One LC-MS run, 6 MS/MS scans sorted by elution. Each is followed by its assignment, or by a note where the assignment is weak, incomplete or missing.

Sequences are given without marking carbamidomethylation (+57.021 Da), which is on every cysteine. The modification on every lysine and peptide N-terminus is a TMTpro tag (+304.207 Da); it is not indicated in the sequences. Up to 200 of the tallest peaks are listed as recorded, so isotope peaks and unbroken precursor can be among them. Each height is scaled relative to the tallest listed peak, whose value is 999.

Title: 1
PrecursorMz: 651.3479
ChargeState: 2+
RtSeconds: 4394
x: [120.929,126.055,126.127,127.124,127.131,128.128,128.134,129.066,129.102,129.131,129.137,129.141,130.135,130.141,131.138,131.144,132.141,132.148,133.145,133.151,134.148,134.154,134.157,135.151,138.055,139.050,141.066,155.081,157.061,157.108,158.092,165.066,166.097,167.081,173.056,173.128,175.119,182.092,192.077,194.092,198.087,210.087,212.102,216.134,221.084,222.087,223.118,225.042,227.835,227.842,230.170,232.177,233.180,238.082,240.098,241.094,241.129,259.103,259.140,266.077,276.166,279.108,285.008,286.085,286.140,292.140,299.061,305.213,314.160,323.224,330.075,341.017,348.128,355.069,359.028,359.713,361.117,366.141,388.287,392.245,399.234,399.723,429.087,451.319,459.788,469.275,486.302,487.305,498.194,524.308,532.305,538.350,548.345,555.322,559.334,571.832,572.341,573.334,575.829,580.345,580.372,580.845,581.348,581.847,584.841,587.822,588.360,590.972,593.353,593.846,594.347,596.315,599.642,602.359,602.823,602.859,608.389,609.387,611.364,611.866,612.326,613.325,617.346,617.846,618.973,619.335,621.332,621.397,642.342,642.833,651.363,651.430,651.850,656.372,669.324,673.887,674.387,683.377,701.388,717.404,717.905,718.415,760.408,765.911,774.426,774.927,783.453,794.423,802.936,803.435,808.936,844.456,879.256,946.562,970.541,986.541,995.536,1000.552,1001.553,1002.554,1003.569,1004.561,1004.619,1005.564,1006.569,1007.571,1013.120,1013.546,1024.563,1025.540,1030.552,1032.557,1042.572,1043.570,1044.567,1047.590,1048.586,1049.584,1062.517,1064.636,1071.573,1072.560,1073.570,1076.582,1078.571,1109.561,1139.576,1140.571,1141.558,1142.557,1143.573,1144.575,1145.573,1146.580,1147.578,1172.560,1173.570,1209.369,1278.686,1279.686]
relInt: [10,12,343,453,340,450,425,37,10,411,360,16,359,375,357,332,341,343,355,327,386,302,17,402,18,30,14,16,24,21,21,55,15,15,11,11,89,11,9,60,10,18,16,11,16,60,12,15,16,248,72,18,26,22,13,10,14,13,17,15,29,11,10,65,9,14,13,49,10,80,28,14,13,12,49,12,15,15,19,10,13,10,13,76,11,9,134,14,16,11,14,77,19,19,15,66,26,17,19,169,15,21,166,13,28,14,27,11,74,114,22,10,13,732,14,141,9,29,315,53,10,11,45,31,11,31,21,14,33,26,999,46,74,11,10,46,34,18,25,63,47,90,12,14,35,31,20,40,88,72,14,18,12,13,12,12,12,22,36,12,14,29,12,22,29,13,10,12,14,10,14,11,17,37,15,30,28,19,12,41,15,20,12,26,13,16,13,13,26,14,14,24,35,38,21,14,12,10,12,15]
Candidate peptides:
- SRTS(+79.97)PITR - moderate, 70%
- SRT(+79.97)SPITR - very weak, 20%
What each peak is under the best match:
126.127: tag reporter
127.124: tag reporter
127.131: tag reporter
128.128: tag reporter
128.134: tag reporter
129.131: tag reporter
129.137: tag reporter
129.141: tag reporter
130.135: tag reporter
130.141: tag reporter
131.138: tag reporter
131.144: tag reporter
132.141: tag reporter
132.148: tag reporter
133.145: tag reporter
133.151: tag reporter
134.148: tag reporter
134.154: tag reporter
134.157: tag reporter
135.151: tag reporter
157.108: y1-H2O
158.092: y1-NH3
175.119: y1
259.140: y2-NH3
276.166: y2
305.213: intact tag
359.713: b4-H3PO4^2+
392.245: b1
469.275: y4-NH3
486.302: y4
487.305: y4 iso1
548.345: b2
555.322: y5-H3PO4
602.359: precursor-H3PO4^2+
602.859: precursor-H3PO4^2+ iso1
621.397: a3
642.342: precursor-H2O^2+
642.833: precursor-NH3^2+
656.372: y6-H3PO4
718.415: b4-H3PO4
1109.561: b7-H2O

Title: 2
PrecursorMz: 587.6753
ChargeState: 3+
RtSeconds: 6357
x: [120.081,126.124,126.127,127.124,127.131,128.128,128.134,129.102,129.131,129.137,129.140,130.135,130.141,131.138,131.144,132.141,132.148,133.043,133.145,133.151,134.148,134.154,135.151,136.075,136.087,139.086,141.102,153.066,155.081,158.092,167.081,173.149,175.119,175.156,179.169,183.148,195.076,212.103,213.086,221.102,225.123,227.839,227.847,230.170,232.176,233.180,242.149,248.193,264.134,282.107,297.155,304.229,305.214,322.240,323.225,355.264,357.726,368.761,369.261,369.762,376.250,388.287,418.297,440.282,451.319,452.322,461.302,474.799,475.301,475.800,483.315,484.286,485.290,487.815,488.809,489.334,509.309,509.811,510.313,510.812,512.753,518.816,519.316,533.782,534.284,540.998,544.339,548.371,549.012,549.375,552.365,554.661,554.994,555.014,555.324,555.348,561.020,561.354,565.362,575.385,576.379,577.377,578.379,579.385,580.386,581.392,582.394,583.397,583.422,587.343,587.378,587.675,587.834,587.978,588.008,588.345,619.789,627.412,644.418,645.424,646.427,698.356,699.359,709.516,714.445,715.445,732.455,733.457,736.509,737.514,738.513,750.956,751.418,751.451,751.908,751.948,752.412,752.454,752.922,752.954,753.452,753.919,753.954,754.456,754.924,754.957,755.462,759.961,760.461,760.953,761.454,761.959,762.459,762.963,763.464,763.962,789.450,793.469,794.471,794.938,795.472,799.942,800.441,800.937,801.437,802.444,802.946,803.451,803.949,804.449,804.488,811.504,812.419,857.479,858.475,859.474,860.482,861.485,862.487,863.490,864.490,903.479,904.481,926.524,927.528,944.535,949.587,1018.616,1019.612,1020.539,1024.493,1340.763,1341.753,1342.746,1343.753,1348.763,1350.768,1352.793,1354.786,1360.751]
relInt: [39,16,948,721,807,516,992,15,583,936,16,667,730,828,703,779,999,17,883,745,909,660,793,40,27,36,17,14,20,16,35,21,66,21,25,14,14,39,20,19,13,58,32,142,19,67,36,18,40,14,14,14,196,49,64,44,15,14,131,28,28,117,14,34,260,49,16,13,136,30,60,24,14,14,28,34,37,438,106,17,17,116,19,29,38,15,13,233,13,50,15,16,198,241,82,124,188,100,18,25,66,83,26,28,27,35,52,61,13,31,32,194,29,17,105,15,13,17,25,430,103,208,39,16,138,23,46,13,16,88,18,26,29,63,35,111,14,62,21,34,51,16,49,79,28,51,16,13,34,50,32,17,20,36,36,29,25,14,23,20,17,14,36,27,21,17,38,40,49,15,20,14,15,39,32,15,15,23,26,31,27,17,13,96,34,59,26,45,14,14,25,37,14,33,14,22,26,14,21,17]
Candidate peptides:
- KPDS(+79.97)PPK - very strong, 99%
What each peak is:
126.124: tag reporter
126.127: tag reporter
127.124: tag reporter
127.131: tag reporter
128.128: tag reporter
128.134: tag reporter
129.131: tag reporter
129.137: tag reporter
129.140: tag reporter
130.135: tag reporter
130.141: tag reporter
131.138: tag reporter
131.144: tag reporter
132.141: tag reporter
132.148: tag reporter
133.145: tag reporter
133.151: tag reporter
134.148: tag reporter
134.154: tag reporter
135.151: tag reporter
305.214: intact tag
357.726: y4-H3PO4^2+
369.261: b1^2+
369.762: b1^2+ iso1
451.319: y1
452.322: y1 iso1
475.301: b3^2+
475.800: b3^2+ iso1
509.811: b4-H3PO4^2+
510.313: b4-H3PO4^2+ iso1
510.812: b4-H3PO4^2+ iso2
512.753: y6^2+
548.371: y2
549.375: y2 iso1
555.014: precursor-H3PO4^3+
555.348: precursor-H3PO4^3+ iso1
587.675: precursor^3+
588.008: precursor^3+ iso1
588.345: precursor^3+ iso2
627.412: y3-H2O
645.424: y3
646.427: y3 iso1
709.516: a1
714.445: y4-H3PO4
715.445: y4-H3PO4 iso1
737.514: b1
738.513: b1 iso1
812.419: y4
926.524: y6-H3PO4
927.528: y6-H3PO4 iso1
949.587: b3
1018.616: b4-H3PO4
1019.612: b4-H3PO4 iso1
1024.493: y6

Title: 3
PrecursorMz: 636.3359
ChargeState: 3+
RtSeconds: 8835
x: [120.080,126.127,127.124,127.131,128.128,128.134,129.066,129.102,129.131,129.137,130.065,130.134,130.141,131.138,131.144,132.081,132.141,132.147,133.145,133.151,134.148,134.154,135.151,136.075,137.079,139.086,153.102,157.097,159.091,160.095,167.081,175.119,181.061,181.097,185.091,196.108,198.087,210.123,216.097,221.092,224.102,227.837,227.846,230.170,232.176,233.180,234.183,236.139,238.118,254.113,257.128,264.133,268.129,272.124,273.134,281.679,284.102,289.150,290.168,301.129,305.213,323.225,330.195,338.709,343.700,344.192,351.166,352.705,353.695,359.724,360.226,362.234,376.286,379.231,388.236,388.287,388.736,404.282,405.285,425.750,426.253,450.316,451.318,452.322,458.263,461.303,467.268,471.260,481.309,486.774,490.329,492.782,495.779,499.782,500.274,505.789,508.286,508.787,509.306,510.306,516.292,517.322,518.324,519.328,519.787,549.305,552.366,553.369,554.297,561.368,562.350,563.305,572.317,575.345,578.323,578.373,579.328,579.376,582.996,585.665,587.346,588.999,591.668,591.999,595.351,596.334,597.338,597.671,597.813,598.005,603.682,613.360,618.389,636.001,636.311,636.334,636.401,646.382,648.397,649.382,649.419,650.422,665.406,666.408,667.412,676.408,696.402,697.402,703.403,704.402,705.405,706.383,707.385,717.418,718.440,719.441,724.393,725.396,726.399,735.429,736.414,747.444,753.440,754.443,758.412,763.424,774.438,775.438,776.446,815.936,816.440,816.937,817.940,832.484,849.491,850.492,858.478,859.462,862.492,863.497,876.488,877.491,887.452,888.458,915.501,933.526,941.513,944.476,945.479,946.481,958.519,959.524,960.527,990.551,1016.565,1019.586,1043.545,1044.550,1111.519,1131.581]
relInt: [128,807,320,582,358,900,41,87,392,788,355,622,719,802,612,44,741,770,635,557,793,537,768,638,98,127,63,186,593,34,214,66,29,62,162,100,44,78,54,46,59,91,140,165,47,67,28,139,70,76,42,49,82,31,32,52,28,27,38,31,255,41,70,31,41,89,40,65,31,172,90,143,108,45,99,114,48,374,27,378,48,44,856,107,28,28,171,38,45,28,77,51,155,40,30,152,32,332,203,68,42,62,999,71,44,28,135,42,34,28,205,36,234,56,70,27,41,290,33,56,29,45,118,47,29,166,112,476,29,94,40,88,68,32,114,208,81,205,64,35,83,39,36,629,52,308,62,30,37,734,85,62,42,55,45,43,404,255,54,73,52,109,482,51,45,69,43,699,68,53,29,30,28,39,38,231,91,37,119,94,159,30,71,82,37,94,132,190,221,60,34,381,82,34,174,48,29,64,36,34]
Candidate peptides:
- VNWATT(+79.97)PSSQK - very strong, 99%
What each peak is:
126.127: tag reporter
127.124: tag reporter
127.131: tag reporter
128.128: tag reporter
128.134: tag reporter
129.131: tag reporter
129.137: tag reporter
130.134: tag reporter
130.141: tag reporter
131.138: tag reporter
131.144: tag reporter
132.141: tag reporter
132.147: tag reporter
133.145: tag reporter
133.151: tag reporter
134.148: tag reporter
134.154: tag reporter
135.151: tag reporter
157.097: internal PS-CO
159.091: imm. W
160.095: imm. W iso1
167.081: internal PS-H2O
185.091: internal PS
198.087: internal SQ-H2O
216.097: internal SQ
254.113: internal PSS-H2O
272.124: internal PSS
273.134: internal NW-CO
281.679: y2-NH3^2+
301.129: internal NW
305.213: intact tag
376.286: a1
404.282: b1
405.285: b1 iso1
425.750: y5^2+
426.253: y5^2+ iso1
451.318: y1
452.322: y1 iso1
467.268: y6-H3PO4^2+
490.329: a2
518.324: b2
519.328: b2 iso1
561.368: y2-H2O
562.350: y2-NH3
579.376: y2
636.334: precursor^3+
648.397: y3-H2O
649.382: y3-NH3
666.408: y3
667.412: y3 iso1
676.408: a3
704.402: b3
705.405: b3 iso1
735.429: y4-H2O
736.414: y4-NH3
747.444: a4
753.440: y4
754.443: y4 iso1
758.412: b4-NH3
775.438: b4
776.446: b4 iso1
832.484: y5-H2O
850.492: y5
858.478: b5-H2O
859.462: b5-NH3
876.488: b5
877.491: b5 iso1
933.526: y6-H3PO4
959.524: b6-H3PO4
960.527: b6-H3PO4 iso1

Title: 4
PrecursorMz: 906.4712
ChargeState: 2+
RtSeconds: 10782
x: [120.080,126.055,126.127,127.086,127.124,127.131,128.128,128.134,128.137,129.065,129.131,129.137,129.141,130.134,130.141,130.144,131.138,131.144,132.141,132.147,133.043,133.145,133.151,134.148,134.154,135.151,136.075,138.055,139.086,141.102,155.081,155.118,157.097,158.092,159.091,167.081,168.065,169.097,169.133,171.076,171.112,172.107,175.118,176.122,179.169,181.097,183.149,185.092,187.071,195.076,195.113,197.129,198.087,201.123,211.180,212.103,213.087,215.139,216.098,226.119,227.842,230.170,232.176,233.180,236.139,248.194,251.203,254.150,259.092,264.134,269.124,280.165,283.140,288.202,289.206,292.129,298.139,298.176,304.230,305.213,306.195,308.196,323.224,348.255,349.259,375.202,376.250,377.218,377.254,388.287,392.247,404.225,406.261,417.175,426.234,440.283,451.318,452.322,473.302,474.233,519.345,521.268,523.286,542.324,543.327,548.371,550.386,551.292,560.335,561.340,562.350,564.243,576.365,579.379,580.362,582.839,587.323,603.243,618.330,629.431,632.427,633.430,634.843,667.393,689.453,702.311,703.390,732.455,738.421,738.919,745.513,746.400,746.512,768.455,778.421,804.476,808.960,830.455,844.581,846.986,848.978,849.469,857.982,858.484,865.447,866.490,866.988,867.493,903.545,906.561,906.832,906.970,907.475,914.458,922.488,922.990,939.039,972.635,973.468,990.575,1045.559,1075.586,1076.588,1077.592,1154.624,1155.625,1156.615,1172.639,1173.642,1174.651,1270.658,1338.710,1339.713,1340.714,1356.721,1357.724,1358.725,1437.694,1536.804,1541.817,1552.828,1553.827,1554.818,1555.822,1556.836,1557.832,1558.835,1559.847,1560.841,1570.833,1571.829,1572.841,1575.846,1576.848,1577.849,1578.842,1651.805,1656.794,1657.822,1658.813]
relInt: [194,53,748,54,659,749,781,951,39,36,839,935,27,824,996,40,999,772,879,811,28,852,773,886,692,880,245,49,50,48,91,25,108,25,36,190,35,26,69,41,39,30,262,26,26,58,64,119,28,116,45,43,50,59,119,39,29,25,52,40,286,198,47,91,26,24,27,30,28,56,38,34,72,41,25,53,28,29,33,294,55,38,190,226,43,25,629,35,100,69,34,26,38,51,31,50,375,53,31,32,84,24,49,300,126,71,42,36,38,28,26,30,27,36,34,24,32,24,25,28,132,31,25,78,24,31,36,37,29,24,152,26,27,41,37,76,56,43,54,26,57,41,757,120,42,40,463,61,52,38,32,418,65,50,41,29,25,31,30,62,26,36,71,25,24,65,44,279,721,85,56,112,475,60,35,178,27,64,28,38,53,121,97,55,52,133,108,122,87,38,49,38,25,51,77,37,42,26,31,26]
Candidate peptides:
- APS(+79.97)PPLSQVFQTR - very strong, 99%
What each peak is:
120.080: imm. F
126.127: tag reporter
127.124: tag reporter
127.131: tag reporter
128.128: tag reporter
128.134: tag reporter
128.137: tag reporter
129.131: tag reporter
129.137: tag reporter
129.141: tag reporter
130.134: tag reporter
130.141: tag reporter
130.144: tag reporter
131.138: tag reporter
131.144: tag reporter
132.141: tag reporter
132.147: tag reporter
133.145: tag reporter
133.151: tag reporter
134.148: tag reporter
134.154: tag reporter
135.151: tag reporter
158.092: y1-NH3
175.118: y1
176.122: y1 iso1
305.213: intact tag
348.255: a1
349.259: a1 iso1
376.250: b1
377.254: b1 iso1
404.225: y3
473.302: b2
542.324: b3-H3PO4
543.327: b3-H3PO4 iso1
551.292: y4
778.421: y6
865.447: y7
1075.586: y9
1154.624: y10-H2O
1172.639: y10
1338.710: y12-H3PO4

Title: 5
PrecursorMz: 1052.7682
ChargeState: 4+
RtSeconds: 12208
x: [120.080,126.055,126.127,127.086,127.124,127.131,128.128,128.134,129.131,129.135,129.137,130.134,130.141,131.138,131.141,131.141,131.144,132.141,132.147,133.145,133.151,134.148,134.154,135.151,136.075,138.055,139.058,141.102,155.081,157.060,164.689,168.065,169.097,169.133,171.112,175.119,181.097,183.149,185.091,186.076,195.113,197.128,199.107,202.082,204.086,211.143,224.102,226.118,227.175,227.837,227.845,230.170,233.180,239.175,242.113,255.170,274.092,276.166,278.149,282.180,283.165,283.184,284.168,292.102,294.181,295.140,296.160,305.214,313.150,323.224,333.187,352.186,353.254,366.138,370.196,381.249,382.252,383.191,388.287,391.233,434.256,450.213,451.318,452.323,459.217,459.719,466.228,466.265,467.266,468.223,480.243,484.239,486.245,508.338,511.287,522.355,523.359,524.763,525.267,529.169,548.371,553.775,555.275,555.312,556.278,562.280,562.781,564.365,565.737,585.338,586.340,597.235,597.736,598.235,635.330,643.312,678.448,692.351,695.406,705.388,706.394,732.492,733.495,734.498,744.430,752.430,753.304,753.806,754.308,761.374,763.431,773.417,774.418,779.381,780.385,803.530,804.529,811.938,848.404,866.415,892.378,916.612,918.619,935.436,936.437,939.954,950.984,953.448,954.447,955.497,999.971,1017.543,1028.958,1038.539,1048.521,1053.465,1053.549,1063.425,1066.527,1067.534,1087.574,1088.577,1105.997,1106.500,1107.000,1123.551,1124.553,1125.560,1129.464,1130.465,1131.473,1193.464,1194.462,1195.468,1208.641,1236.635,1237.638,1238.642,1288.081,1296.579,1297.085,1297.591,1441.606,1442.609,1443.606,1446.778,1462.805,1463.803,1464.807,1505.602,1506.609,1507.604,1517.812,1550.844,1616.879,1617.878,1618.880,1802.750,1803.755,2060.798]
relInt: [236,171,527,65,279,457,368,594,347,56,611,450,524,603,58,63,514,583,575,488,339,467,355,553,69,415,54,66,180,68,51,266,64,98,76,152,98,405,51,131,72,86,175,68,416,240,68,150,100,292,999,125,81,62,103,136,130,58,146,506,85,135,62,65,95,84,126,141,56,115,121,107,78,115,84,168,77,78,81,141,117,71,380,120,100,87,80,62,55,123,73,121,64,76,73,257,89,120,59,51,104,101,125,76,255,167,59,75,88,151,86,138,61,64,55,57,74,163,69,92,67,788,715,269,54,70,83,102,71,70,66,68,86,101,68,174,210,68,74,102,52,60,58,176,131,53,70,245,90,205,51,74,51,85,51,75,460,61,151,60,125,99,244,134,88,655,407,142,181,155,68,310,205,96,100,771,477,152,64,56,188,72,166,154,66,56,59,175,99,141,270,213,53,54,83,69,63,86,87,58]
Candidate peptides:
- ENSGSSSIGIPIAVPTPSPPTIGPAAPGSAPGSQY(+79.97)GTM(+15.99)TR - strong, 90%
What each peak is:
126.127: tag reporter
127.124: tag reporter
127.131: tag reporter
128.128: tag reporter
128.134: tag reporter
129.131: tag reporter
129.135: tag reporter
129.137: tag reporter
130.134: tag reporter
130.141: tag reporter
131.138: tag reporter
131.141: tag reporter
131.141: tag reporter
131.144: tag reporter
132.141: tag reporter
132.147: tag reporter
133.145: tag reporter
133.151: tag reporter
134.148: tag reporter
134.154: tag reporter
135.151: tag reporter
136.075: imm. Y
175.119: y1
224.102: internal PGS-H2O
226.118: internal GPA
242.113: internal PGS
276.166: y2
278.149: internal PTP-H2O
282.180: internal PIA
283.184: internal PIA iso1
296.160: internal PTP
305.214: intact tag
313.150: internal APGS
381.249: internal IGIP
382.252: internal IGIP iso1
383.191: internal PTPS
434.256: b1
466.265: internal PPTIG
480.243: internal PTPSP
597.235: y10^2+
597.736: y10^2+ iso1
598.235: y10^2+ iso2
635.330: b3
692.351: b4
753.304: y14^2+
753.806: y14^2+ iso1
754.308: y14^2+ iso2
761.374: b5-H2O
779.381: b5
780.385: b5 iso1
848.404: b6-H2O
866.415: b6
892.378: y18-H2O^2+
935.436: b7-H2O
936.437: b7-H2O iso1
953.448: b7
954.447: b7 iso1
1038.539: a8
1066.527: b8
1067.534: b8 iso1
1123.551: b9
1124.553: b9 iso1
1125.560: b9 iso2
1129.464: y10-CH4SO
1130.465: y10-CH4SO iso1
1131.473: y10-CH4SO iso2
1193.464: y10
1194.462: y10 iso1
1195.468: y10 iso2
1208.641: a10
1236.635: b10
1237.638: b10 iso1
1238.642: b10 iso2
1288.081: y26-NH3^2+
1296.579: y26^2+
1441.606: y14-CH4SO
1442.609: y14-CH4SO iso1
1443.606: y14-CH4SO iso2
1446.778: b12
1505.602: y14
1517.812: b13
1616.879: b14
1617.878: b14 iso1
1618.880: b14 iso2

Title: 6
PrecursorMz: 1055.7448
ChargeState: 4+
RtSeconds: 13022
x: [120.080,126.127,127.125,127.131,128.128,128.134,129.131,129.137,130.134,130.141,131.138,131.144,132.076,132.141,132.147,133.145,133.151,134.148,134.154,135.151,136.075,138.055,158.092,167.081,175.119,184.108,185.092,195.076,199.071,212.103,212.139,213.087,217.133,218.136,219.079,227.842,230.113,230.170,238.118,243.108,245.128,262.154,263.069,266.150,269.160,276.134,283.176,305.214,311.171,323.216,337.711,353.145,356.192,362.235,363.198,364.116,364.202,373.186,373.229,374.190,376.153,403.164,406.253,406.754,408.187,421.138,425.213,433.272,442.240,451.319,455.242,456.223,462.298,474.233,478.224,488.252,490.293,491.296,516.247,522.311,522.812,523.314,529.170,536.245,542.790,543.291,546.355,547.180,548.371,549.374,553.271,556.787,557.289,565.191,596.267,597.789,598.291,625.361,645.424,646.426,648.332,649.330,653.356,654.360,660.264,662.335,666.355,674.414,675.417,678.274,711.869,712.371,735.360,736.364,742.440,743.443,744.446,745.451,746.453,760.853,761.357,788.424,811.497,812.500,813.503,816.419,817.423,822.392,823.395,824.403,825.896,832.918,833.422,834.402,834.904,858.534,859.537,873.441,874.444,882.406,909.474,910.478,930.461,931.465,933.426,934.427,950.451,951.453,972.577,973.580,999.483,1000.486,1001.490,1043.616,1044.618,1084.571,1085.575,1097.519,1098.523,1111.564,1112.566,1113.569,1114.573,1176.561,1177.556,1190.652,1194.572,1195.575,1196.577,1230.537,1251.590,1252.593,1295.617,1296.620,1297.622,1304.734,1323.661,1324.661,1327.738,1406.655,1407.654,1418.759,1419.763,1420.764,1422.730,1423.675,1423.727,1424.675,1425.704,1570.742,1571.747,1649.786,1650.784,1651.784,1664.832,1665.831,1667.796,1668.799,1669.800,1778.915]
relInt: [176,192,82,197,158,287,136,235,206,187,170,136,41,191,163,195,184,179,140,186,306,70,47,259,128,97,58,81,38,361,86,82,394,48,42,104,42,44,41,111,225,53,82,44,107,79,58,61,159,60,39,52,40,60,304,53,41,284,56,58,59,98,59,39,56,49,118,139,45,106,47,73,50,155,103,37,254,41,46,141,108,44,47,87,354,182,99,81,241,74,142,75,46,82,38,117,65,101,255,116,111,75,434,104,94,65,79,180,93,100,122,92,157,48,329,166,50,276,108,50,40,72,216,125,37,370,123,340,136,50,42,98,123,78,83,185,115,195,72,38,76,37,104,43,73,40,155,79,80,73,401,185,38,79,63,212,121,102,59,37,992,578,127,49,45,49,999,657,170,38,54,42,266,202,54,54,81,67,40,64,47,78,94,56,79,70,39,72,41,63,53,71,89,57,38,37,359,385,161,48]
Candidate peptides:
- GQYYGGS(+79.97)LPNVNQIGSGTM(+15.99)DLPFQTPFQSSGLDTSR - very strong, 99%
What each peak is:
120.080: imm. F
126.127: tag reporter
127.125: tag reporter
127.131: tag reporter
128.128: tag reporter
128.134: tag reporter
129.131: tag reporter
129.137: tag reporter
130.134: tag reporter
130.141: tag reporter
131.138: tag reporter
131.144: tag reporter
132.141: tag reporter
132.147: tag reporter
133.145: tag reporter
133.151: tag reporter
134.148: tag reporter
134.154: tag reporter
135.151: tag reporter
136.075: imm. Y
158.092: y1-NH3
175.119: y1
184.108: internal PN-CO
212.103: internal PN
217.133: internal PF-CO
218.136: internal PF-CO iso1
230.113: internal QT
243.108: internal NQ
245.128: internal PF
263.069: internal M(+15.99)D
276.134: internal FQ
305.214: intact tag
311.171: internal PNV
356.192: internal NQI
362.235: b1
363.198: y3
364.116: internal TM(+15.99)D
364.202: y3 iso1
373.186: internal PFQ
374.190: internal PFQ iso1
376.153: internal M(+15.99)DL
421.138: internal GTM(+15.99)D
425.213: internal PNVN
462.298: a2
474.233: internal PFQT
478.224: y4
490.293: b2
491.296: b2 iso1
553.271: internal PNVNQ
597.789: y11^2+
598.291: y11^2+ iso1
625.361: a3
648.332: y6
649.330: y6 iso1
653.356: b3
654.360: b3 iso1
666.355: internal PNVNQI
735.360: y7
736.364: y7 iso1
788.424: a4
816.419: b4
817.423: b4 iso1
822.392: y8
823.395: y8 iso1
824.403: y8 iso2
825.896: y15-NH3^2+
834.402: y15^2+
834.904: y15^2+ iso1
873.441: b5
874.444: b5 iso1
930.461: b6
931.465: b6 iso1
933.426: y9-NH3
934.427: y9-NH3 iso1
950.451: y9
951.453: y9 iso1
999.483: b7-H3PO4
1000.486: b7-H3PO4 iso1
1001.490: b7-H3PO4 iso2
1097.519: y10
1098.523: y10 iso1
1112.566: b8-H3PO4
1113.569: b8-H3PO4 iso1
1114.573: b8-H3PO4 iso2
1176.561: y11-H2O
1177.556: y11-H2O iso1
1194.572: y11
1195.575: y11 iso1
1196.577: y11 iso2
1295.617: y12
1296.620: y12 iso1
1297.622: y12 iso2
1323.661: b10-H3PO4
1324.661: b10-H3PO4 iso1
1406.655: y13-NH3
1407.654: y13-NH3 iso1
1422.730: b11-H3PO4
1423.675: y13
1423.727: b11-H3PO4 iso1
1424.675: y13 iso1
1570.742: y14
1571.747: y14 iso1
1649.786: y15-H2O
1650.784: y15-NH3
1651.784: y15-NH3 iso1
1664.832: b13-H3PO4
1665.831: b13-H3PO4 iso1
1667.796: y15
1668.799: y15 iso1
1669.800: y15 iso2

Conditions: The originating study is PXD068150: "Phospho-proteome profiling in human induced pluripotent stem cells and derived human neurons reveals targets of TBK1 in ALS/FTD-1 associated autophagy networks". organism=Homo sapiens. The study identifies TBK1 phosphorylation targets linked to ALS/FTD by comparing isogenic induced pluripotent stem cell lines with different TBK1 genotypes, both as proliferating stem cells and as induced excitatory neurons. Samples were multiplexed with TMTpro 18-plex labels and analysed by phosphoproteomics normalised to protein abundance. Digestion was done with trypsin. Fragmentation technique: HCD.